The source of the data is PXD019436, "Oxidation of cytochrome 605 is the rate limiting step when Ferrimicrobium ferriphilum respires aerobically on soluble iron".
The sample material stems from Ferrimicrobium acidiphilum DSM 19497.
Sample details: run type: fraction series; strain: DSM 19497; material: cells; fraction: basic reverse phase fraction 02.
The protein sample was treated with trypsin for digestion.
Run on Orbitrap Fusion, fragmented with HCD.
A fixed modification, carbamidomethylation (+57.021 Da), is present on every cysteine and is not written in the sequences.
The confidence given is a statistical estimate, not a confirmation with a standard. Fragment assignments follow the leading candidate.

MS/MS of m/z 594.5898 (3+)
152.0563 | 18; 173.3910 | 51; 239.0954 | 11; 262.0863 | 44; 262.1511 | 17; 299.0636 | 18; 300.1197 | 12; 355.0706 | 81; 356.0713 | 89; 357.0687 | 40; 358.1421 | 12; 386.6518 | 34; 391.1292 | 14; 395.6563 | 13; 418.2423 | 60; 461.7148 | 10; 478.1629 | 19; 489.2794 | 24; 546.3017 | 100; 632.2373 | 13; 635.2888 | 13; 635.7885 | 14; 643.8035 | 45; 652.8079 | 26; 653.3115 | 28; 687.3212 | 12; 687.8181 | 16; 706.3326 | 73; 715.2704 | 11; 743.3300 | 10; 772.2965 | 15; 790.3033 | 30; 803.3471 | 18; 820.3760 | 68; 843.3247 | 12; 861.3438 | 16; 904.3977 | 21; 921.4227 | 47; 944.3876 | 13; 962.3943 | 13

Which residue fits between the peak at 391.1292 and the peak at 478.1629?
Subtraction gives 87.0337, which matches the residue mass of serine (S) (87.0320).

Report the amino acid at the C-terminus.
R, that is, arginine.

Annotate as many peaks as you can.
262.1511: y2+ | 418.2423: y4+ | 489.2794: y5+ | 546.3017: y6+ | 706.3326: y7+ | 820.3760: y8+ | 921.4227: y9+ | 652.8079: y14++ | 262.0863: b2+ | 391.1292: b3+ | 478.1629: b4+ | 632.2373: b6+ | 790.3033: b8+ | 861.3438: b9+ | 962.3943: b10+ | 803.3471: y8-NH3+ | 904.3977: y9-NH3+ | 643.8035: y14-H2O++ | 687.3212: y15-H2O++ | 715.2704: b7-H2O+ | 772.2965: b8-H2O+ | 944.3876: b10-H2O+ | 653.3115: y14++ isotope | 687.8181: y15-H2O++ isotope

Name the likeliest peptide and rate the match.
1) TCESPGTGATNCGAGVSR (confident, 99%)